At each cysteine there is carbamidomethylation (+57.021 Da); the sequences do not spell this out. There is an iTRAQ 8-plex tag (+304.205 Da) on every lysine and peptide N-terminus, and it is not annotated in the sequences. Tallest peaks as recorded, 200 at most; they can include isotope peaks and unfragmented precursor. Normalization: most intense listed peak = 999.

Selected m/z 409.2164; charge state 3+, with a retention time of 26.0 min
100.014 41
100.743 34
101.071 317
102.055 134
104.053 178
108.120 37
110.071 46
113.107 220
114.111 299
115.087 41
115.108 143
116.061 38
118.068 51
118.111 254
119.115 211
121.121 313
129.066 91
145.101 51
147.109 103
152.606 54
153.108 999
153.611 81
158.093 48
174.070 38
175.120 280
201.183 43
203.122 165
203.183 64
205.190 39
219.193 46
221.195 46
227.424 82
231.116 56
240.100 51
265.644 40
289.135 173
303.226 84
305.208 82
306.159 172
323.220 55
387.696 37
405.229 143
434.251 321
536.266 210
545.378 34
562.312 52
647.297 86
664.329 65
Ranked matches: {"EQQMVMR": 0.99}
Mods: only the fixed ones | Molecular formula: C43[13C]7H88N15[15N]O15S2 | Calculated mass: 1224.6262 Da | Precursor mass error: +1.0 ppm | Bonds covered: 6 of 6 | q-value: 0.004 | Measured neutral mass: 1224.627 Da | Order taken from the database: none
Identified fragments: 101.071 [immonium Q], 102.055 [immonium E], 104.053 [immonium M], 113.107 [reporter ion], 114.111 [reporter ion], 115.108 [reporter ion], 118.111 [reporter ion], 119.115 [reporter ion], 121.121 [reporter ion], 158.093 [y1-NH3], 175.120 [y1], 289.135 [y2-NH3], 306.159 [y2], 405.229 [y3], 434.251 [b1], 536.266 [y4], 562.312 [b2], 647.297 [y5-NH3], 664.329 [y5]

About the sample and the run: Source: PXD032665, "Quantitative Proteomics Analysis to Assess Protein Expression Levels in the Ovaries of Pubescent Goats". Sample organism: Capra hircus. Conditions of this sample: strain: Anhui white goat; material: ovary; itraq mix: prepubertal and pubertal ovaries. The protease used was trypsin. Spectra were acquired on Q Exactive HF.